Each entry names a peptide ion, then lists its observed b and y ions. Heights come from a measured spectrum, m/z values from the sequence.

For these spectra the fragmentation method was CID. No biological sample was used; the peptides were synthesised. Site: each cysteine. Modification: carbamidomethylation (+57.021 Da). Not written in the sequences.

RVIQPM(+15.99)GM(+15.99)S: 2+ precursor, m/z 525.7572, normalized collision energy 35
256.177 1 b2
310.107 3 y3
369.261 36 b3
399.718 1 b7 2+
457.142 1 y4
473.236 58 b8 2+
497.319 100 b4
554.195 82 y5
594.372 1 b5
682.253 23 y6
741.408 7 b6
795.338 2 y7
798.429 2 b7

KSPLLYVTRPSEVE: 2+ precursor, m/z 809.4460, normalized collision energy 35
247.129 1 y2
409.206 1 y7 2+
426.271 2 b4
529.821 2 b9 2+
539.355 11 b5
540.272 2 y9 2+
560.256 41 y5
686.385 17 b12 2+
702.419 41 b6
716.357 25 y6
735.919 43 b13 2+
745.398 13 y13 2+
801.487 12 b7
817.405 38 y7
902.535 11 b8
916.473 53 y8
1058.636 48 b9
1079.537 100 y9
1192.621 37 y10
1305.705 4 y11
1371.763 2 b12
1402.758 50 y12
1489.790 15 y13

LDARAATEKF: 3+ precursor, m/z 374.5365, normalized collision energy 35
166.086 26 y1
229.118 18 b2
294.181 10 y2
299.669 12 b6 2+
300.155 4 b3
350.193 4 b7 2+
411.727 2 y7 2+
414.714 4 b8 2+
423.224 30 y3
447.246 100 y8 2+
456.257 12 b4
478.762 8 b9 2+
504.759 74 y9 2+
524.271 8 y4

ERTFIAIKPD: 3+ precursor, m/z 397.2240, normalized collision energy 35
231.098 2 y2
236.642 7 y4 2+
267.637 2 b4 2+
272.160 39 y5 2+
324.179 33 b5 2+
328.703 15 y6 2+
359.193 35 y3
402.237 1 y7 2+
416.240 3 b7 2+
472.277 48 y4
480.287 1 b8 2+
534.267 29 b4
543.314 100 y5
647.351 19 b5
656.398 2 y6
718.388 3 b6

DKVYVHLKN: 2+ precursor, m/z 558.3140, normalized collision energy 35
244.129 16 b2
256.153 3 y4 2+
261.156 6 y2
343.198 18 b3
374.240 9 y3
428.240 6 b7 2+
436.753 4 y7 2+
492.287 100 b8 2+
500.801 57 y8 2+
506.261 18 b4
511.299 20 y4
605.329 11 b5
610.367 13 y5
742.388 12 b6
773.430 46 y6
855.472 26 b7
872.499 36 y7
983.567 5 b8
1000.594 2 y8

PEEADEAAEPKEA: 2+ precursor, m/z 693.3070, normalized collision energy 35
227.103 4 b2
347.193 3 y3
356.145 10 b3
427.182 13 b4
444.245 100 y4
480.219 2 y9 2+
515.738 4 y10 2+
542.209 2 b5
573.288 8 y5
584.262 7 b11 2+
644.325 31 y6
648.783 42 b12 2+
671.252 19 b6
742.289 17 b7
813.326 12 b8
844.405 1 y8
942.369 100 b9
959.432 25 y9
1039.422 3 b10
1167.516 7 b11

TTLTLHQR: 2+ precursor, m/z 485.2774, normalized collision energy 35
175.119 14 y1
203.103 13 b2
277.164 5 y4 2+
303.178 30 y2
316.187 4 b3
327.688 12 y5 2+
384.230 85 y6 2+
398.222 1 b7 2+
417.234 11 b4
434.754 28 y7 2+
440.236 79 y3
530.318 4 b5
553.320 52 y4
654.368 100 y5
667.377 17 b6
767.452 61 y6
795.436 8 b7
868.500 2 y7

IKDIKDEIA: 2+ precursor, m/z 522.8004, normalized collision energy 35
203.139 3 y2
242.186 15 b2
332.182 2 y3
357.213 13 b3
421.735 5 b7 2+
447.209 2 y4
466.258 29 y8 2+
470.297 19 b4
478.277 100 b8 2+
575.304 8 y5
598.392 7 b5
688.388 10 y6
713.419 4 b6
803.415 63 y7
842.462 12 b7
931.509 2 y8
955.546 3 b8

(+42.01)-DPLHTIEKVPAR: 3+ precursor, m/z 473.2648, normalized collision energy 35
175.119 17 y1
255.098 8 b2
343.209 75 y3
442.277 25 y4
457.277 33 y8 2+
525.806 50 y9 2+
538.293 25 b9 2+
570.372 8 y5
582.348 33 y10 2+
622.338 17 b11 2+
630.875 100 y11 2+
848.415 8 b7

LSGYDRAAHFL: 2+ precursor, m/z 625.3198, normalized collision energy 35
279.170 12 y2
416.229 13 y3
417.709 2 b8 2+
421.208 1 b4
486.238 80 b9 2+
525.262 15 y9 2+
536.235 5 b5
558.303 2 y5
559.773 100 b10 2+
568.778 45 y10 2+
692.336 2 b6
714.405 9 y6
763.373 4 b7
829.432 4 y7
834.410 28 b8
971.469 30 b9
1049.516 5 y9
1136.548 2 y10

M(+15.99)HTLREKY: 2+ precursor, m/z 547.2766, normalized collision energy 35
182.081 2 y1
285.102 23 b2
310.176 2 y2
386.149 5 b3
392.692 2 b6 2+
439.219 5 y3
456.740 100 b7 2+
473.759 6 y7 2+
499.233 3 b4
595.320 6 y4
655.334 3 b5
708.404 11 y5
784.377 10 b6
809.452 22 y6
946.510 1 y7

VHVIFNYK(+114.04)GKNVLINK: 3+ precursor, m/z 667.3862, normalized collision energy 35
225.147 2 b4 2+
237.135 22 b2
244.166 11 y4 2+
261.156 18 y2
293.700 4 y5 2+
298.681 5 b5 2+
336.203 20 b3
350.721 5 y6 2+
374.240 8 y3
414.769 18 y7 2+
437.235 8 b7 2+
443.279 11 y8 2+
449.287 9 b4
487.324 14 y4
558.303 24 b8 2+
564.348 25 y9 2+
586.392 37 y5
586.814 45 b9 2+
596.355 23 b5
645.880 56 y10 2+
650.862 30 b10 2+
700.435 16 y6
702.902 24 y11 2+
707.883 9 b11 2+
710.398 11 b6
757.417 17 b12 2+
776.436 31 y12 2+
813.959 27 b13 2+
828.530 42 y7
832.978 76 y13 2+
870.501 38 b14 2+
873.462 23 b7
882.512 100 y14 2+
885.552 23 y8
927.523 19 b15 2+
1115.600 5 b8
1127.690 3 y9
1172.621 7 b9
1404.796 1 y11

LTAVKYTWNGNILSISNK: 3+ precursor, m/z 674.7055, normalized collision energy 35
215.139 3 b2
261.156 2 y2
331.198 1 y6 2+
348.188 8 y3
385.245 4 b4
444.761 2 y8 2+
461.272 8 y4
473.272 3 y9 2+
482.269 4 b8 2+
513.340 5 b5
530.293 7 y10 2+
539.290 3 b9 2+
548.304 25 y5
567.801 3 b10 2+
623.333 6 y11 2+
624.822 21 b11 2+
661.388 55 y6
681.364 9 b12 2+
737.906 10 b13 2+
755.388 8 y13 2+
774.472 10 y7
777.451 6 b7
781.422 8 b14 2+
819.436 9 y14 2+
837.964 2 b15 2+
868.970 7 y15 2+
881.480 5 b16 2+
888.515 7 y8
904.489 100 y16 2+
938.502 6 b17 2+
945.536 9 y9
955.013 10 y17 2+
963.530 10 b8
1059.579 4 y10
1077.573 1 b9
1248.637 2 b11

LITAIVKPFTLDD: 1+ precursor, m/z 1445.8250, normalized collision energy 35
463.203 2 y4
512.344 33 b5
610.272 4 y5
611.413 62 b6
707.325 42 y6
739.508 14 b7
835.420 63 y7
836.560 100 b8
934.488 31 y8
983.629 11 b9
1047.572 3 y9
1084.677 13 b10
1118.609 8 y10
1197.760 20 b11
1219.657 9 y11
1312.787 27 b12
1332.741 10 y12